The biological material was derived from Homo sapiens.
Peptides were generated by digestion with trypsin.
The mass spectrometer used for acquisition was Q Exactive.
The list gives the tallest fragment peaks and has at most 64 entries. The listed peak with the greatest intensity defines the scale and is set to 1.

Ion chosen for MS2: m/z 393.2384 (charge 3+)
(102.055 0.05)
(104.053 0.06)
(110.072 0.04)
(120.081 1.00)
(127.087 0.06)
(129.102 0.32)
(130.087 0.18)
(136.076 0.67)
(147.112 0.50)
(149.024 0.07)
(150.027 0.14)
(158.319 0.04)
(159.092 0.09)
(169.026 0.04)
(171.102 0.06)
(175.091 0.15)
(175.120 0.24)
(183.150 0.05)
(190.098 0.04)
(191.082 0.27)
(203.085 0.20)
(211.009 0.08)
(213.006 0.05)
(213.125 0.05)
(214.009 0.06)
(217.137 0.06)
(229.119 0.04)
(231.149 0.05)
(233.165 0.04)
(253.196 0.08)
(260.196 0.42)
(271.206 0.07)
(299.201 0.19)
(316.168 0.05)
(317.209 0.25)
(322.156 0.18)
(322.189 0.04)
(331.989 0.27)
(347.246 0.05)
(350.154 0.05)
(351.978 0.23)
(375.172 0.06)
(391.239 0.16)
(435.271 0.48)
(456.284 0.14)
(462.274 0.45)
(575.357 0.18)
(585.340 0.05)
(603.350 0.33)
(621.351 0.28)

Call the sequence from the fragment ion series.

In neutral form, the 3+ precursor at m/z 393.2384 has a mass of 1176.693 Da.

The y-ion series, read from the C-terminus, with a start of 19.018 (water plus a proton):
y1 147.112: +128.094 = K
y2 260.196: +113.084 = L/I
y3 391.239: +131.043 = M
y4 462.274: +71.035 = A
y5 575.357: +113.083 = L/I
Subtracting the last y ion from MH+: 602.34 = an open gap

b ladder as read from the N-terminus, with a proton (1.007) as the base:
b? 456.284: +455.277 = an open gap
b? 603.350: +147.066 = F

What the steps support is [455.277]FLAMLK; they leave the rest open. Leu and Ile weigh the same, so both are written L.

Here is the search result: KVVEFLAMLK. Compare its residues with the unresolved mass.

KVVE accounts for the 455.277 gap (calc. 455.274).
Whole peptide: calculated 1176.694 Da, measured 1176.693.

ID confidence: 0.99
Fragment matches: imm E = 102.06 | imm M = 104.05 | imm F = 120.08 | y1-H2O = 129.10 | y1-NH3 = 130.09 | y1 = 147.11 | y2 = 260.20 | internal LAM = 316.17 | y3 = 391.24 | b4 = 456.28 | y4 = 462.27 | y5 = 575.36 | b5-H2O = 585.34 | b5 = 603.35